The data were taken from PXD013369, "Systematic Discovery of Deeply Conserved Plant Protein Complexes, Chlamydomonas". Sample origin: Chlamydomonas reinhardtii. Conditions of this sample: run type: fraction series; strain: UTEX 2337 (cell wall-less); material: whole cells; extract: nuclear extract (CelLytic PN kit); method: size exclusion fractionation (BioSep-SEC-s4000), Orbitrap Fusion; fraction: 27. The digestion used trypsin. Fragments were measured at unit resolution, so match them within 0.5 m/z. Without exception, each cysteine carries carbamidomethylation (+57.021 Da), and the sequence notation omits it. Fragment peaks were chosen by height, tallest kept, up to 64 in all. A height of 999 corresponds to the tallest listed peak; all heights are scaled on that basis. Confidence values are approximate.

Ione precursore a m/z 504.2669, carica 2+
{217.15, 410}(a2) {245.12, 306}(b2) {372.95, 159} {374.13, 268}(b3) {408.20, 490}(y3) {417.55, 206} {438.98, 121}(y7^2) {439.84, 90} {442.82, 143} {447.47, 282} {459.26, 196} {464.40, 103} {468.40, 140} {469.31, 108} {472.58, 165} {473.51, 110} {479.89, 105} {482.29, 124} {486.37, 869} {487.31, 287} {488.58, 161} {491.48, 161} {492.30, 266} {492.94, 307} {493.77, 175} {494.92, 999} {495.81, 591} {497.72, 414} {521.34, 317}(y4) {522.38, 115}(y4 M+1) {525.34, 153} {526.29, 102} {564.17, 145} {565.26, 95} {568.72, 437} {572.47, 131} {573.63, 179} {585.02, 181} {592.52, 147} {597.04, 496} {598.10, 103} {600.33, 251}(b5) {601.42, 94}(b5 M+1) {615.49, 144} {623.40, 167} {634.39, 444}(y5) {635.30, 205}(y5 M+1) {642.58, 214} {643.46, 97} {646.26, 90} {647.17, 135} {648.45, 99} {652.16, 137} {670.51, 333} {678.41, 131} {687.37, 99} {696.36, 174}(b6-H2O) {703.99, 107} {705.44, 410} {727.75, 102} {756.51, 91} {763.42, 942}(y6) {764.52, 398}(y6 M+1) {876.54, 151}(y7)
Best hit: MLELLNM[+15.9949]K
Assignment confidence: almost certain, 99%
Modified residues: oxidation on M7
Calculated mass: 1006.5191 Da
Error: +0.1 ppm
Share of listed intensity explained: 30%
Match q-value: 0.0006
Order not fixed by the main ion series: N6-K8